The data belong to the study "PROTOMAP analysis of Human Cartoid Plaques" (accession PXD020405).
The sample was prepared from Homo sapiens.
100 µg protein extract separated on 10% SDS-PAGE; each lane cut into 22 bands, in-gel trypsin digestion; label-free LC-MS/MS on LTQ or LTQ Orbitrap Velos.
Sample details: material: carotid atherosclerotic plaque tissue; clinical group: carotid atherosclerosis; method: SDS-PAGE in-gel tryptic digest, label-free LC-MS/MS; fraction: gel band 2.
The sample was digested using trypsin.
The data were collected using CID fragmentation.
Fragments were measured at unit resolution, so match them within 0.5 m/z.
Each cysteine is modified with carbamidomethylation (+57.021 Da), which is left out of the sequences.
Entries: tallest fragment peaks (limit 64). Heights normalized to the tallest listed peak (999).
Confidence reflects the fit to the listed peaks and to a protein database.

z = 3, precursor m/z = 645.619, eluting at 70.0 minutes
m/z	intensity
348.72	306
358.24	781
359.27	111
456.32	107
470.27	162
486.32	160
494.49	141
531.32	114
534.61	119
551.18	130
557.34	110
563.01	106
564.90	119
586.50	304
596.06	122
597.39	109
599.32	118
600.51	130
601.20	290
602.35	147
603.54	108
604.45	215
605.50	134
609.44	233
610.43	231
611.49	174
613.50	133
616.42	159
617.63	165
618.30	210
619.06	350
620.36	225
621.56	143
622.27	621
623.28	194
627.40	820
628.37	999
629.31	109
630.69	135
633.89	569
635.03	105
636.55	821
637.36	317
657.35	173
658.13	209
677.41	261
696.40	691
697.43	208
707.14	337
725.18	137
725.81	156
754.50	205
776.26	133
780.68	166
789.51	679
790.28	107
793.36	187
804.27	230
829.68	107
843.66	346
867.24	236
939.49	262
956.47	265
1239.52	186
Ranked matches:
1) CE(+14.02)SCAPGYEGNPIQPGGK (85%)
Formula: C80H123N23O29S2
Calculated monoisotopic mass: 1933.8298 Da
Intensity explained: 31%
Backbone bonds with an ion: 8 of 17
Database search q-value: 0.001
Protein: Basement membrane-specific heparan sulfate proteoglycan core protein (HSPG2, P98160)
Position in protein: 851-868
Identified fragments: 358.24 y4, 696.40 y7, 789.51 b14²⁺, 622.27 b5, 348.72 y7²⁺, 939.49 b8, 620.36 b11²⁺, 697.43 y7 13C, 623.28 b5 13C, 1239.52 b11, 657.35 y13²⁺, 486.32 y5, 776.26 b7, 551.18 b4, 599.32 y6, 359.27 y4 13C